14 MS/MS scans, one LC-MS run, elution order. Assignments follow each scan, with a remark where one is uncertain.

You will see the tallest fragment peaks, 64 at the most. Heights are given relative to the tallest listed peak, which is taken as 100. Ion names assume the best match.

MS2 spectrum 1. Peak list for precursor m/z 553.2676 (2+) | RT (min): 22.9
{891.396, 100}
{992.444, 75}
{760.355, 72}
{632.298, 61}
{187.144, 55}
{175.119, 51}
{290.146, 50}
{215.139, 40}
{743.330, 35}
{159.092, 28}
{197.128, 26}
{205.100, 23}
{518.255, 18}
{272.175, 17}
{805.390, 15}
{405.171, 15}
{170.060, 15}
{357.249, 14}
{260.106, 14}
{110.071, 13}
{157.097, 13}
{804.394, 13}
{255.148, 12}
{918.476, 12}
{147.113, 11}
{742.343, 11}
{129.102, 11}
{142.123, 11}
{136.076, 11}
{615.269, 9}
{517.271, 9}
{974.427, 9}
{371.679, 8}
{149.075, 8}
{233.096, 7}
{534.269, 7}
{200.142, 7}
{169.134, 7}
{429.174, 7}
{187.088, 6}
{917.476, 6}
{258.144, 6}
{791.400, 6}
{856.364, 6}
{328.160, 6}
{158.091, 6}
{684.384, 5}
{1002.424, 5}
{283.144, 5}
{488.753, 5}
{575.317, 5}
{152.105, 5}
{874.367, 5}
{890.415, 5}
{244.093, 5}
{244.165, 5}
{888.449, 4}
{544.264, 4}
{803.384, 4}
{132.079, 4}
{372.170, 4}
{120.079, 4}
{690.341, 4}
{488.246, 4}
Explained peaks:
158.09 y1-NH3
175.12 y1
187.14 a2
197.13 b2-H2O
205.10 int. TM-CO
215.14 b2
233.10 int. TM
260.11 int. MQ
290.15 y2
371.68 y6-H2O(2+)
372.17 y6-NH3(2+)
405.17 y3
518.26 y4
544.26 precursor-H2O(2+)
615.27 y5-NH3
632.30 y5
742.34 y6-H2O
743.33 y6-NH3
760.36 y6
874.37 y7-NH3
891.40 y7
974.43 y8-H2O
992.44 y8
Assignment: LTMQNLN(deam)DR (50%); or ITMQNLN(deam)DR (50%)

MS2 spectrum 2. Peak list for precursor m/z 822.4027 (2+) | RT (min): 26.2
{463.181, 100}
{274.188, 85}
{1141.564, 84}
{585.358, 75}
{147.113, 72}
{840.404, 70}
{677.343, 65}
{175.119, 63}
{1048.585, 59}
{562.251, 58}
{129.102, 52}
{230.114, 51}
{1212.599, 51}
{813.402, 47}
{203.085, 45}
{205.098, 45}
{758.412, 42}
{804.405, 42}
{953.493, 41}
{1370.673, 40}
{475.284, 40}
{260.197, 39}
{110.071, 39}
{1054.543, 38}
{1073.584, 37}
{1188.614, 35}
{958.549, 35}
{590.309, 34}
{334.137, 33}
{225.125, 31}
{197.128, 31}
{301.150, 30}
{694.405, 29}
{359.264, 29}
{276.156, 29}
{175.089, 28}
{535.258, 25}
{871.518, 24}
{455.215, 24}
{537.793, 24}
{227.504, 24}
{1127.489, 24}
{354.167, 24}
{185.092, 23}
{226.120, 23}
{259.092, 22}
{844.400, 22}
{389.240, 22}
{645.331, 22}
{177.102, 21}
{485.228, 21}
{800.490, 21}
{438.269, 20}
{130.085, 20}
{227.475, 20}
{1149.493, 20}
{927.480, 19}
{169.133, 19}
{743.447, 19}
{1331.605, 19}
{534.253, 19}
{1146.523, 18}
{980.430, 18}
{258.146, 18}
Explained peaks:
129.10 y1-H2O
130.09 y1-NH3
147.11 y1
175.09 a2
203.09 b2
301.15 int. ATQ
475.28 y4
590.31 y5
677.34 y6
804.41 b8
813.40 precursor-H2O(2+)
840.40 y7
953.49 y8
1054.54 y9
1141.56 y10
1212.60 y11
Assignment: MATQASTLYSN(deam)NITK (95%)

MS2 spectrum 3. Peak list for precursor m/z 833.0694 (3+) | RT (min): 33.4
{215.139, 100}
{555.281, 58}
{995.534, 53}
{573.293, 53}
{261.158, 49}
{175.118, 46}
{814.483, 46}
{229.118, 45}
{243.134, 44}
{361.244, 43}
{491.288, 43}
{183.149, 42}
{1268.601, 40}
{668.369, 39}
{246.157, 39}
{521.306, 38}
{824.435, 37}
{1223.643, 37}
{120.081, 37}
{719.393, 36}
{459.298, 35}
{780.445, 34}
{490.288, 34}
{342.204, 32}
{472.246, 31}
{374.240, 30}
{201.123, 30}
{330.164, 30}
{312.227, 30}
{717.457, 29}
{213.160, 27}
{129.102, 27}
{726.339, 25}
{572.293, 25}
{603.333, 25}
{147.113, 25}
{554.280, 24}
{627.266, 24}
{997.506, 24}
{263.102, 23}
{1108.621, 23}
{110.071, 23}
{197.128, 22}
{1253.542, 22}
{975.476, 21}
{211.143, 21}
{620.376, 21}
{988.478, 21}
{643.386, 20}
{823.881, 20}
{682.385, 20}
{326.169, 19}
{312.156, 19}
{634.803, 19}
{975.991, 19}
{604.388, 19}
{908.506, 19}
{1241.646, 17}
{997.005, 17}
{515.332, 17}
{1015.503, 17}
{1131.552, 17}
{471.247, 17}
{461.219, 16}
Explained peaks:
110.07 H immonium
120.08 F immonium
129.10 y1-H2O
147.11 y1
215.14 a2
243.13 b2
634.80 y11(2+)
726.34 y6
988.48 y17-NH3(2+)
997.01 y17(2+)
997.51 y17(2+) iso1
1131.55 y10
1268.60 y11
Assignment: ELFDPIIEDR(cit)HGGYKPTDEHK (40%)

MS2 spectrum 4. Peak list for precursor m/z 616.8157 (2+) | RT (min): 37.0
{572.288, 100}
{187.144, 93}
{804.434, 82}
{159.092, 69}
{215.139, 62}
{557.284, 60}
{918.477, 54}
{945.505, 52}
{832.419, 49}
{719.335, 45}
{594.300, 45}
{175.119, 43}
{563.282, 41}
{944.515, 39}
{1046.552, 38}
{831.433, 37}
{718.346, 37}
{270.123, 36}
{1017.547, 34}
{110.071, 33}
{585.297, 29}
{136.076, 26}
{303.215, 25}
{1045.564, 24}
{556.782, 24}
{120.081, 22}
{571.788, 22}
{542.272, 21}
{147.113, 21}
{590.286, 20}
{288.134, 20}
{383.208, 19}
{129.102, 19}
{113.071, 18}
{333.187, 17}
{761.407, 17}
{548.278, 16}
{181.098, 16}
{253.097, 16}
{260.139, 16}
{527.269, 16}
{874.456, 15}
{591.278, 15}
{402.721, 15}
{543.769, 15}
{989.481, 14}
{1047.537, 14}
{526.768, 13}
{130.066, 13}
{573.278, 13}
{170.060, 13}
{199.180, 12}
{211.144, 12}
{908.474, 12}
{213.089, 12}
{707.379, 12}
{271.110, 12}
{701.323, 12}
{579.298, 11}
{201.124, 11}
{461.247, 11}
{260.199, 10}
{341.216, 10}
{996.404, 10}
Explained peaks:
159.09 W immonium
175.12 y1
260.14 a2
270.12 b2-H2O
288.13 b2
333.19 y3
383.21 b3-H2O
461.25 y4
572.29 y5-H2O
590.29 y5
701.32 y6-H2O
719.34 y6
832.42 y7
945.51 y8
1046.55 y9
Assignment: WTLLQ(deam)EQGTR (80%); or WTLLQEQGTR as its M+1 isotope (15%)

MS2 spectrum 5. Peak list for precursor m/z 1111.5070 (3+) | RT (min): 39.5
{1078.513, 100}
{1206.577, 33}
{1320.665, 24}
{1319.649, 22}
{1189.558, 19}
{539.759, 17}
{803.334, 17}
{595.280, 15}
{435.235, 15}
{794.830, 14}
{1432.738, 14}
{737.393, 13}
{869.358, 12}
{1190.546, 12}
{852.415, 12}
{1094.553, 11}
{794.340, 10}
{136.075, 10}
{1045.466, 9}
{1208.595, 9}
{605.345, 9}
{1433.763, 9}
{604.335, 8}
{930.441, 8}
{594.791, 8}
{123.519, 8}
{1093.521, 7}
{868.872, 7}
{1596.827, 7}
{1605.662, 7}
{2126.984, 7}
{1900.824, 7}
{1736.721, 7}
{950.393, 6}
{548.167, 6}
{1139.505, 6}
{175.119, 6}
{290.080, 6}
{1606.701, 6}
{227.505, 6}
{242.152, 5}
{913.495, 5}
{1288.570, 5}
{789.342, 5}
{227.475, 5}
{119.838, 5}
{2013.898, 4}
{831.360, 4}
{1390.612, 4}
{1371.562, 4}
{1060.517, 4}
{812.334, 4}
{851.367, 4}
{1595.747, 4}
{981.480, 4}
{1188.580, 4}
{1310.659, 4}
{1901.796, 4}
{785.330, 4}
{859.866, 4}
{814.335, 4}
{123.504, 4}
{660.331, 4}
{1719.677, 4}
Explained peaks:
136.08 Y immonium
175.12 y1
242.15 int. IQ
290.08 b2
435.24 y3
539.76 y9(2+)
548.17 b4
594.79 y10-H2O(2+)
595.28 y10-NH3(2+)
660.33 y11(2+)
737.39 y6
794.34 b14-H2O(2+)
794.83 b14-NH3(2+)
803.33 b14(2+)
852.42 y7
859.87 b15-H2O(2+)
868.87 b15(2+)
930.44 b7
950.39 b16(2+)
981.48 y8
1045.47 b8
1060.52 y9-H2O
1078.51 y9
1188.58 y10-H2O
1189.56 y10-NH3
1206.58 y10
1288.57 b11
1319.65 y11
1371.56 b12-H2O
1432.74 y12
1605.66 b14
1719.68 b15-NH3
1736.72 b15
Assignment: EC(cam)EEIIRN(deam)GGETSEMYLIQPEDSSKPYR as its M+1 isotope (90%)

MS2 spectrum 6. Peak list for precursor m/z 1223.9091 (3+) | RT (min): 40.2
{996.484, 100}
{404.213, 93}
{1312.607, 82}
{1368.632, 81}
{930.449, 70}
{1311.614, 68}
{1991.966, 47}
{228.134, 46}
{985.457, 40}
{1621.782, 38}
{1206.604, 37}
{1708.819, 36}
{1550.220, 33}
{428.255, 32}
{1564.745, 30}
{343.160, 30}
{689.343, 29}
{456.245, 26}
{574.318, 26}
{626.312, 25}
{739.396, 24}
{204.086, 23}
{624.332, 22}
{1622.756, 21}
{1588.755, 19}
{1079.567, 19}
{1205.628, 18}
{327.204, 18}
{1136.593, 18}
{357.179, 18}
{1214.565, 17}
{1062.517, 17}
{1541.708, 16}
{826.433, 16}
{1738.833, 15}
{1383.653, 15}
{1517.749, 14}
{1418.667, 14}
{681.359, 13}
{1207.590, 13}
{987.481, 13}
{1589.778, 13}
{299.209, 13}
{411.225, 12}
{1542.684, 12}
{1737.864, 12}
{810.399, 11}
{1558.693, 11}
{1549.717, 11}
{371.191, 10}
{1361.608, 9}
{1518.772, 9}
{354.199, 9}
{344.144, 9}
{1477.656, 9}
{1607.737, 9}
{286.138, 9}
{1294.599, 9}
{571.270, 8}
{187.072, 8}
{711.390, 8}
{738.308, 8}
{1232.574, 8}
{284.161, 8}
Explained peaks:
228.13 b3
284.16 int. PVS
286.14 int. VEG
299.21 a4
327.20 b4
344.14 int. VED
357.18 int. QVE
411.23 y3
456.25 b5
571.27 b6
626.31 y5
810.40 b9
985.46 y8
1214.57 y22-H2O(2+)
1294.60 y11-H2O
1312.61 y11
1383.65 y12
1541.71 y14
1549.72 y29(2+)
1550.22 y29(2+) iso1
1622.76 y15-H2O
1737.86 y16
Assignment: GGIVEDPAAQVEGQDHAQEPVSAAPTEPFDNTTYK as its M+1 isotope (70%); or GGIVEDPAAQVEGQDHAQ(deam)EPVSAAPTEPFDNTTYK (5%); or GGIVEDPAAQ(deam)VEGQDHAQEPVSAAPTEPFDNTTYK (5%); or GGIVEDPAAQVEGQ(deam)DHAQEPVSAAPTEPFDNTTYK (5%)

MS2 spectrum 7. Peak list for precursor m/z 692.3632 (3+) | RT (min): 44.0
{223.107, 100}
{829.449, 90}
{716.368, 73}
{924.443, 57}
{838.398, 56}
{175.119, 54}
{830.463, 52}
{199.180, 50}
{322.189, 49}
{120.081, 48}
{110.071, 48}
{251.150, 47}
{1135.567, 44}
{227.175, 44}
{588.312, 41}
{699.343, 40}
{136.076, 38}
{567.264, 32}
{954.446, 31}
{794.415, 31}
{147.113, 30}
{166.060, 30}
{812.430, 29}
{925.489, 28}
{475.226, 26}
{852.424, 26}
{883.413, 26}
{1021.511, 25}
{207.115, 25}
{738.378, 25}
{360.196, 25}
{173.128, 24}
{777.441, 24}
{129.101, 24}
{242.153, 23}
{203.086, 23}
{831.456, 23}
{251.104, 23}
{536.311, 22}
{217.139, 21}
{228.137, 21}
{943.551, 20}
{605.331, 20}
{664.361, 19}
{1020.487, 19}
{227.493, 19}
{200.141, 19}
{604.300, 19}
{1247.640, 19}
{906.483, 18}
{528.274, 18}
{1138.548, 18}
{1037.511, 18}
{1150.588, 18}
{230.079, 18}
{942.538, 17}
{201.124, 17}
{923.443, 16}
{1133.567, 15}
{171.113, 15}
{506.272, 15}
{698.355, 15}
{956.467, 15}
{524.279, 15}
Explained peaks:
110.07 H immonium
175.12 y1
251.15 b2
360.20 y3
475.23 y4
506.27 b5-H2O
524.28 b5
588.31 y5
605.33 b6-H2O
698.36 y6-H2O
699.34 y6-NH3
716.37 y6
738.38 b7
812.43 y7-NH3
829.45 y7
852.42 b8
906.48 b17-H2O(2+)
923.44 b9
942.54 y8
1020.49 b10
1133.57 b11
Assignment: IHTATVDNAN(-nh3)LLLQIDNAR (70%)

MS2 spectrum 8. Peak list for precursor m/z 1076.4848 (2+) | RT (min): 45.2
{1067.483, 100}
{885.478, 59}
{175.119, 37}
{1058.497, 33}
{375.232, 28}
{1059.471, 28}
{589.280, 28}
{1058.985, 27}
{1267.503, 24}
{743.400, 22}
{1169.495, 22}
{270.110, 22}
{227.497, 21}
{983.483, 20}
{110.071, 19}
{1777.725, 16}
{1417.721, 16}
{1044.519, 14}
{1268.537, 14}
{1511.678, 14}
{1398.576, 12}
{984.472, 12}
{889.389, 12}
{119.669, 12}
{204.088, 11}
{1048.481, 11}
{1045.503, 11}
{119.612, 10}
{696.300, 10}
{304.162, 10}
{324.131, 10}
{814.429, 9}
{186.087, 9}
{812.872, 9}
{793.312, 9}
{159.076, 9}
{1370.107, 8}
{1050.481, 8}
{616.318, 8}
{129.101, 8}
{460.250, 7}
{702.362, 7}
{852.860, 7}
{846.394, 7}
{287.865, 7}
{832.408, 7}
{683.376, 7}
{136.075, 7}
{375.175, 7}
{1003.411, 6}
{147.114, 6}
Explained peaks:
175.12 y1
186.09 b2
375.23 y3
743.40 y7
812.87 y15(2+)
814.43 y8
885.48 y9
983.48 b10
1067.48 precursor-H2O(2+)
1169.50 y11
1267.50 b12
1777.73 b18
Assignment: GQVGGEINVEMDAAPGVDLSR, carrying a calcium ion in place of two protons (+37.947 Da) at an undetermined site (40%)

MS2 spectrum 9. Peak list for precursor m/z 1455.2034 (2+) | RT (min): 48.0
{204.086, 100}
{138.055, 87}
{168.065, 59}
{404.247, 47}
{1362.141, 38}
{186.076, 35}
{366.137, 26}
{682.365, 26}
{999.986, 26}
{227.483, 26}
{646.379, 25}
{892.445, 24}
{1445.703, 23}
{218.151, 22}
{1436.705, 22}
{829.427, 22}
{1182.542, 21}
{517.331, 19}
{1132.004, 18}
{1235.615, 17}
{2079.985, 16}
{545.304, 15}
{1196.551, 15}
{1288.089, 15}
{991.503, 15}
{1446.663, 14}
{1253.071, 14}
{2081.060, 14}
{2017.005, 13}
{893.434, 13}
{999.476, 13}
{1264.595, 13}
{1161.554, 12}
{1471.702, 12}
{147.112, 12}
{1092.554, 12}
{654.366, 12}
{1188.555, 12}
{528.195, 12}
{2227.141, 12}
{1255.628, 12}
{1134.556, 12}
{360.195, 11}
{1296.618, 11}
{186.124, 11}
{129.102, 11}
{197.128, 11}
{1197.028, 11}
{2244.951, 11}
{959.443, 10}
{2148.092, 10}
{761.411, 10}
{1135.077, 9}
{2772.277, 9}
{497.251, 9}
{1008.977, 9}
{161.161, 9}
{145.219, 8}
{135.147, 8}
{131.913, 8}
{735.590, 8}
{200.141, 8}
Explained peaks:
129.10 y1-H2O
147.11 y1
186.12 b2
200.14 y2-H2O
218.15 y2
360.20 int. PVY
404.25 y4
497.25 int. PVYH
517.33 y5
545.30 b5
646.38 y6
682.37 b6
761.41 y7
829.43 b7
892.45 y8
959.44 b17(2+)
991.50 y9
1008.98 b18(2+)
1092.55 y10
1132.00 b20(2+)
1182.54 y21(2+)
1253.07 b22(2+)
1255.63 y11
1288.09 b23-NH3(2+)
1362.14 y24(2+)
1445.70 precursor-H2O(2+)
1471.70 y13
2244.95 b20-H2O
Assignment: GKPVYHFGN(deam)TSTFSEYTVMDEISVAK as its M+1 isotope (90%)

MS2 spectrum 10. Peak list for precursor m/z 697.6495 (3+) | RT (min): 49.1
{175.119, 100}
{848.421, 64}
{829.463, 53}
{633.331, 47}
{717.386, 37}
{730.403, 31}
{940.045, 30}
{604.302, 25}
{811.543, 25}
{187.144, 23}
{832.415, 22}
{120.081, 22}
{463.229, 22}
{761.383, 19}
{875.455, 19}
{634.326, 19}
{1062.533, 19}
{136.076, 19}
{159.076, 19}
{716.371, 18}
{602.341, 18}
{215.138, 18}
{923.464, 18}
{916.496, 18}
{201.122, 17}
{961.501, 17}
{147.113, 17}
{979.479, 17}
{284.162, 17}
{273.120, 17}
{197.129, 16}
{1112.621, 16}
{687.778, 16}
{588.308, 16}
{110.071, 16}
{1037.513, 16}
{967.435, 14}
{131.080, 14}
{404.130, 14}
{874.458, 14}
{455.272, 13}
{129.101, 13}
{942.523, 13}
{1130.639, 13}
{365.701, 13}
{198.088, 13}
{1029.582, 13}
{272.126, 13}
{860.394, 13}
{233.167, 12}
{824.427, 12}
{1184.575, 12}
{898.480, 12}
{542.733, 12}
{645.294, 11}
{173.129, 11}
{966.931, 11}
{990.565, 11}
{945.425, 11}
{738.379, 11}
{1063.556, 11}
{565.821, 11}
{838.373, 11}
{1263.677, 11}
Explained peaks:
120.08 F immonium
131.08 a2
159.08 b2
175.12 y1
198.09 b3-H2O
273.12 b4
604.30 y5
717.39 y6
832.42 y7
860.39 y16(2+)
966.93 y19(2+)
967.44 y19(2+) iso1
979.48 y8
Assignment: GTGGVDTAATGSVFDISNLDR plus a potassium ion in place of a proton (+37.956 Da), site not determined (40%)

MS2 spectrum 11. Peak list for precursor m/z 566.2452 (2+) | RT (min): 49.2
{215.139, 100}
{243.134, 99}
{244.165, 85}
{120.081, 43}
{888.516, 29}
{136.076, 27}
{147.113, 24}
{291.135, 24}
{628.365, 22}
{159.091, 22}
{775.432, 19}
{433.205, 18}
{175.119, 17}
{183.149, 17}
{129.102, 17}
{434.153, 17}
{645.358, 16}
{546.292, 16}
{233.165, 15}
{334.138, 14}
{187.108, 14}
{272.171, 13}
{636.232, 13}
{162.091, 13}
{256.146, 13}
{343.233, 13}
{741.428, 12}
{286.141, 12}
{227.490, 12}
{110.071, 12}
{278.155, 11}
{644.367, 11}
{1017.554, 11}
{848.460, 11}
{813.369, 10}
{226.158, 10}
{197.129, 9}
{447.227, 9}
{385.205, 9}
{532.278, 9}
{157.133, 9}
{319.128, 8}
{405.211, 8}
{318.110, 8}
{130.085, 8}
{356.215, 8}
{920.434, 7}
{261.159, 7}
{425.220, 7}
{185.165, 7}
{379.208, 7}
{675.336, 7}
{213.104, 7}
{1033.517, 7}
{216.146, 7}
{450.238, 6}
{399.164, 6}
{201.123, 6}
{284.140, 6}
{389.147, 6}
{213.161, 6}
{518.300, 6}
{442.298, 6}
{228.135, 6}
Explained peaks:
120.08 F immonium
129.10 y1-H2O
130.09 y1-NH3
136.08 Y immonium
147.11 y1
162.09 a1
278.16 y2
291.14 a2
319.13 b2
425.22 y3
434.15 b3
636.23 b5
813.37 y7
Assignment: (+26)-YEDMAAFMK (75%)

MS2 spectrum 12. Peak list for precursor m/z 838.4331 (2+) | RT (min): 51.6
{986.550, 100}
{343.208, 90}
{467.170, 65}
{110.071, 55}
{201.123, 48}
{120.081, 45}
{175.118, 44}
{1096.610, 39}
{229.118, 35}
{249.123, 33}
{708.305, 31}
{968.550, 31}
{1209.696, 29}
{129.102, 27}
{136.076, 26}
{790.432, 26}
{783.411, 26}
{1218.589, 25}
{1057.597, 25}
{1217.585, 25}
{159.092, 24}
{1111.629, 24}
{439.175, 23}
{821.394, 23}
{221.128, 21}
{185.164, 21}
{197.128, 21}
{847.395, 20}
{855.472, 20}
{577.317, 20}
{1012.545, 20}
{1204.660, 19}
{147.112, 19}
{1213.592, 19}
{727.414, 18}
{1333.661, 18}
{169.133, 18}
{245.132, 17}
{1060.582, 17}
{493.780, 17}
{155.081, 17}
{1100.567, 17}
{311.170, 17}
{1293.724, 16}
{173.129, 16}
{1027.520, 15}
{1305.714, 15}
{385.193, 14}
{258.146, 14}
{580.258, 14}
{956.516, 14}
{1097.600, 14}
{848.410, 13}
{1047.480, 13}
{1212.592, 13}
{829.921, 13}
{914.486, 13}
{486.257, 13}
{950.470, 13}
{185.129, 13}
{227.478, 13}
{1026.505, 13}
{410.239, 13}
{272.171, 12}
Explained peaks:
110.07 H immonium
175.12 y1
343.21 y3
439.18 a4
467.17 b4
580.26 b5
708.31 b6
727.41 y7
821.39 b7
829.92 precursor-NH3(2+)
855.47 y8
968.55 y9
1096.61 y10
1209.70 y11
1333.66 b12
Assignment: C(pyrocam)SVHLQLQGLVDPAR (70%)

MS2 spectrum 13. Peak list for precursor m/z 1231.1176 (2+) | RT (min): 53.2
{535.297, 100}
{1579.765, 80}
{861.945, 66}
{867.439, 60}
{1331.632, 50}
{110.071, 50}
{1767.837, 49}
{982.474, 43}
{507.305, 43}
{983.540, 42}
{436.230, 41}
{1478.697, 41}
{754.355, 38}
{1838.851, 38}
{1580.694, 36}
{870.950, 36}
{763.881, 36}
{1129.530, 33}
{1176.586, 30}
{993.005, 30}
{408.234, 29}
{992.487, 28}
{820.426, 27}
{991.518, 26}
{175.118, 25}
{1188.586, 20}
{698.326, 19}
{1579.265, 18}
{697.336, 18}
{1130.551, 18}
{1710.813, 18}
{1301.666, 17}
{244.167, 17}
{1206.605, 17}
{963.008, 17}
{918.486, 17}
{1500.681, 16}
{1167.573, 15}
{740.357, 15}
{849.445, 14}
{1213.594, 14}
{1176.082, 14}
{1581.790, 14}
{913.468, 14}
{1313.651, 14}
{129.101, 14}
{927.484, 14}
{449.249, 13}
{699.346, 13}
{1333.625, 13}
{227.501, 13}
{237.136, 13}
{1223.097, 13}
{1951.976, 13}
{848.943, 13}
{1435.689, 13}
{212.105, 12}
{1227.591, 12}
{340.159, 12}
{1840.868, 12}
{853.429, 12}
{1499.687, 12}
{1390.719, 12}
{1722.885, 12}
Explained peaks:
110.07 H immonium
129.10 y1-H2O
244.17 y2
913.47 b9
982.47 b18-NH3(2+)
1130.55 y9-NH3
1313.65 b13
1333.63 y11
Assignment: KIEIGDGAELTADFLYDEVHPK as its M+1 isotope (55%); or TISGPFNPPASPRLGNASEGHGAAR (15%)

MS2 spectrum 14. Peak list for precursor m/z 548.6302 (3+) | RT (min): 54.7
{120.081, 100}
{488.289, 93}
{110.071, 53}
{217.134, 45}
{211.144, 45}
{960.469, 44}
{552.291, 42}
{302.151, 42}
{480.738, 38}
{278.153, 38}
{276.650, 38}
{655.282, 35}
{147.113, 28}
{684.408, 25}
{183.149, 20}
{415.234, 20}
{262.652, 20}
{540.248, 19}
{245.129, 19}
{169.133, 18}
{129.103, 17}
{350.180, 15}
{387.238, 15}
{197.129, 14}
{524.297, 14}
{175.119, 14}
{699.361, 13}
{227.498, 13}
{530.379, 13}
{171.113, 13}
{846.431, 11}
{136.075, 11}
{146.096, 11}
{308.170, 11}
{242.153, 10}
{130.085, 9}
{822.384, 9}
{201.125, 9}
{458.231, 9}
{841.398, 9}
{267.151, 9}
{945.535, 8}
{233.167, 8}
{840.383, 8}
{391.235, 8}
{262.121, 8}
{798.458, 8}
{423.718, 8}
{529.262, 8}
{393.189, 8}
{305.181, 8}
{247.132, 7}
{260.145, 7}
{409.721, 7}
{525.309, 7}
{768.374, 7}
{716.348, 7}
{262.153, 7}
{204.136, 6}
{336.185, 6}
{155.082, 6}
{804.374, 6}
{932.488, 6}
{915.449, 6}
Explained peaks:
110.07 H immonium
120.08 F immonium
129.10 y1-H2O
130.09 y1-NH3
146.10 a1
147.11 y1
169.13 int. PV-CO
171.11 int. GL
183.15 int. PL-CO
197.13 int. PV
211.14 int. PL
217.13 a2
245.13 b2
276.65 b5(2+)
278.15 y2
302.15 b3
308.17 int. GLH
350.18 b6(2+)
387.24 a4
391.24 y3
415.23 b4
423.72 b7(2+)
480.74 b8(2+)
488.29 y4
524.30 a5
529.26 b9(2+)
552.29 b5
684.41 y6
699.36 b6
798.46 y7
846.43 b7
945.54 y8
960.47 b8
Assignment: (+26)-FAGLHFFNPVPLMK (85%)

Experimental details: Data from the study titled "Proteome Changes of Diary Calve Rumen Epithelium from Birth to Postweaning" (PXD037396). The sample originates from Bos taurus. Sample conditions: strain: Holstein; material: rumen epithelium. The digesting enzyme was trypsin. MS instrument: Q Exactive HF | fragmentation: HCD.